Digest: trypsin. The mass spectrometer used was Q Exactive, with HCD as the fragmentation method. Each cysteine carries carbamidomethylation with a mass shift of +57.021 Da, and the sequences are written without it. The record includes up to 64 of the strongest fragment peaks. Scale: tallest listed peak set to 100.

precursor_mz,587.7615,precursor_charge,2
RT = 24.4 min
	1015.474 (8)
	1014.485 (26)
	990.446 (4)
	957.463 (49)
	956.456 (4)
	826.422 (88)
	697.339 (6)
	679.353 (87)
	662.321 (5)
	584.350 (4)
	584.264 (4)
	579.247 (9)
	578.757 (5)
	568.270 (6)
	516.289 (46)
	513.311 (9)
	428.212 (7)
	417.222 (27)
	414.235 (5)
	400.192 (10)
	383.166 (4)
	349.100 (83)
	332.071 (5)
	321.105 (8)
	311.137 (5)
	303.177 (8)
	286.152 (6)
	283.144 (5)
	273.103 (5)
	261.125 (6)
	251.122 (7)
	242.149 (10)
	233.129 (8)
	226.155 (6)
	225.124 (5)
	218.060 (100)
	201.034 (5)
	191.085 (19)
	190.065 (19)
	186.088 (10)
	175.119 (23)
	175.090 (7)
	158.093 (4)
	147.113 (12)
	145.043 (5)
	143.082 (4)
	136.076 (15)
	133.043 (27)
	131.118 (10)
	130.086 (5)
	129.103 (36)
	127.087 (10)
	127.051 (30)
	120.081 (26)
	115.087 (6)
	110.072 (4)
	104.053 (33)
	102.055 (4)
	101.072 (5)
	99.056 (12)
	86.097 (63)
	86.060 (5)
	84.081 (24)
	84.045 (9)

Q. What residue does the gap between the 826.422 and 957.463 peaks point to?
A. They sit 131.041 apart, and that matches methionine (M) (residue mass 131.040).

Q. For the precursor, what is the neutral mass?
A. M = (m/z − 1.00728) × 2 = 1173.508 Da.

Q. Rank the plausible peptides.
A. CGMFYVNQR, probability 0.99

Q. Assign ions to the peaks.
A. 175.119 = y1+, 303.177 = y2+, 417.222 = y3+, 516.289 = y4+, 679.353 = y5+, 826.422 = y6+, 957.463 = y7+, 1014.485 = y8+, 218.060 = b2+, 349.100 = b3+, 158.093 = y1-NH3+, 286.152 = y2-NH3+, 400.192 = y3-NH3+, 662.321 = y5-NH3+, 133.043 = a1+, 190.065 = a2+, 321.105 = a3+, 578.757 = prec-H2O++, 579.247 = prec-NH3++, 283.144 = internal FY-CO, 311.137 = internal FY, 84.045 = imm(Q-NH3), 101.072 = imm(Q), 104.053 = imm(M), 120.081 = imm(F), 136.076 = imm(Y)

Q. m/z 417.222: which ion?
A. What appears at m/z 417.222 is y3+, namely the last 3 residues (NQR), charge 1+.

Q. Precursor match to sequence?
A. The m/z should be 587.7602 in theory, so the error is +2.1 ppm.

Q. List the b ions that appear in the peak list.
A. b2 and b3.

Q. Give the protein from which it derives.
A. Small ribosomal subunit protein uS2 (rpsB, B0MDL9, Anaerostipes caccae), residues 82 to 90.